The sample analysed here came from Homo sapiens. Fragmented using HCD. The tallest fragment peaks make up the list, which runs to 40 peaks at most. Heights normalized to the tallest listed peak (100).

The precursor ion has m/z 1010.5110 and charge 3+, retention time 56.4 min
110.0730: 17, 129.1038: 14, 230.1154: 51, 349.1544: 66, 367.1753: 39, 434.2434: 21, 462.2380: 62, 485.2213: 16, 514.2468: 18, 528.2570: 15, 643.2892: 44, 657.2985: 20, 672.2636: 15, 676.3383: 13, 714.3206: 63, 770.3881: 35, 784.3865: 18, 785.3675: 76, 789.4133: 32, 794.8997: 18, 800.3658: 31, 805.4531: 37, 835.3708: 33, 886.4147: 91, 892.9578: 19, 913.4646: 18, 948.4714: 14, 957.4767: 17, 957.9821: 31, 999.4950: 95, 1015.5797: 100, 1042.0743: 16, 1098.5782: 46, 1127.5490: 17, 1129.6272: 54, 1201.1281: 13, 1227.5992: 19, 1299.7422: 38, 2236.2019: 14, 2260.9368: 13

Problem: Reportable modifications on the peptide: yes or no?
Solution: Modifications to report: none.

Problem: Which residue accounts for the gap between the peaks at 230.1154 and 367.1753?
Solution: The interval measures 137.0599 and matches histidine (H), residue mass 137.0589.

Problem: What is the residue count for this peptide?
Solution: Residue count: 27.

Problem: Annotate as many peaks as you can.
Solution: 999.4950: y9 | 886.4147: y8 | 785.3675: y7 | 349.1544: b3 | 714.3206: y6 | 462.2380: b4 | 230.1154: y2 | 1098.5782: y10 | 643.2892: y5 | 367.1753: y3 | 789.4133: b7 | 957.9821: b17-17^2+ | 434.2434: a4 | 1227.5992: y11 | 892.9578: b16-18^2+ | 514.2468: y4 | 794.8997: b14^2+ | 957.4767: b17-18^2+ | 110.0730: imm(H) | 485.2213: internal AEFH | 676.3383: b6

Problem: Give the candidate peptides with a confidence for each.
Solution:
- SFNIVDIKPANMEELTEVITAAEFHPN - 99%

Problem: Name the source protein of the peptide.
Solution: Serine/threonine-protein phosphatase 2A 55 kDa regulatory subunit B alpha isoform (PPP2R2A, P63151), residues 211 to 237.